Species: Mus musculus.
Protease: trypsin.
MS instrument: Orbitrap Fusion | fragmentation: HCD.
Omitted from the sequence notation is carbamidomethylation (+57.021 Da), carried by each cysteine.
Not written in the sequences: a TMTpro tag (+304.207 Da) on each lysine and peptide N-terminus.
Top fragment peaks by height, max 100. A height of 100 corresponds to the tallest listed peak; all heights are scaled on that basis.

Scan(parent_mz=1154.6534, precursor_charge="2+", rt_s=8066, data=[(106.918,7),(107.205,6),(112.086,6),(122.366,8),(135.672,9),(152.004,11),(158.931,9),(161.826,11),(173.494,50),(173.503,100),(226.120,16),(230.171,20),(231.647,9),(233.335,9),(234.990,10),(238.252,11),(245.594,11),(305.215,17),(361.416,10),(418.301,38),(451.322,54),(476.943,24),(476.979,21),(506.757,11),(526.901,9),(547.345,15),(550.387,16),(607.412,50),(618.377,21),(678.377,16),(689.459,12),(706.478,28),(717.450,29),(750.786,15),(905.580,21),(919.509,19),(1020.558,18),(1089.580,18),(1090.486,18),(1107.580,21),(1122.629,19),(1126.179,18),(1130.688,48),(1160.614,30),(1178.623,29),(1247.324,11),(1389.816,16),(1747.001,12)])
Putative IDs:
1. IEAVSDTSAPQAQVGVK 99%
Modified residues: only the fixed ones
Theoretical neutral mass: 2307.2931 Da
Precursor mass error: -0.4 ppm
Explained intensity: 52%
Backbone bonds with an ion: 13 of 16
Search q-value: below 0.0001
Stretches of unproven order: S5-D6, P10-Q11, A12-Q13
Annotated peaks: y1+ 451.322, y2+ 550.387, y3+ 607.412, y4+ 706.478, y6+ 905.580, y8+ 1130.688, y11+ 1389.816, b1+ 418.301, b2+ 547.345, b3+ 618.377, b4+ 717.450, b6+ 919.509, b7+ 1020.558, b8+ 1107.580, b9+ 1178.623, y4-NH3+ 689.459, b8-H2O+ 1089.580, b9-H2O+ 1160.614, internal PQ 226.120, intact tag 305.215